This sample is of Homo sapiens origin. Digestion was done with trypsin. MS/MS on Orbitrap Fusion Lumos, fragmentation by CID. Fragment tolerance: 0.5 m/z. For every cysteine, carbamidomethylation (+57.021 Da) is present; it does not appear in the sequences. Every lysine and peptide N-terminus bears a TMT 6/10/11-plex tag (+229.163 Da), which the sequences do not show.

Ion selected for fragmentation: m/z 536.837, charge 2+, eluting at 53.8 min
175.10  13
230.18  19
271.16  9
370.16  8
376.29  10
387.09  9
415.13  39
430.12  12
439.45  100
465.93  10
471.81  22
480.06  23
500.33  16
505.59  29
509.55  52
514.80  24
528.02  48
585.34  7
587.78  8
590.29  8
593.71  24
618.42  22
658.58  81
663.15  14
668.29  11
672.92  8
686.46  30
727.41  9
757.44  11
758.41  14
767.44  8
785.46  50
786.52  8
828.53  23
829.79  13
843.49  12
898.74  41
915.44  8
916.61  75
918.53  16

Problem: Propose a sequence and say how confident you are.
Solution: GQLGTVLR
P(correct): 99%
Lower-ranked matches: n/a

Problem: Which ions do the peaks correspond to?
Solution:
ion	m/z
y6	658.58
b6	785.46
prec-H2O²⁺	528.02
b7	898.74
b2	415.13
b5	686.46
a3	500.33
y1	175.10
b5-H2O	668.29
y2-NH3	271.16
y3 or a2	387.09
b6-H2O	767.44
y3-NH3	370.16
b4	585.34

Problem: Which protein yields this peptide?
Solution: Myeloperoxidase (MPO, P05164), residues 615 to 622.

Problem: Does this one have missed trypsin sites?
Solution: There are none.

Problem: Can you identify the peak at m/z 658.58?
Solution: At m/z 658.58 the ion is y6, which denotes the last 6 residues (LGTVLR), charge 1+.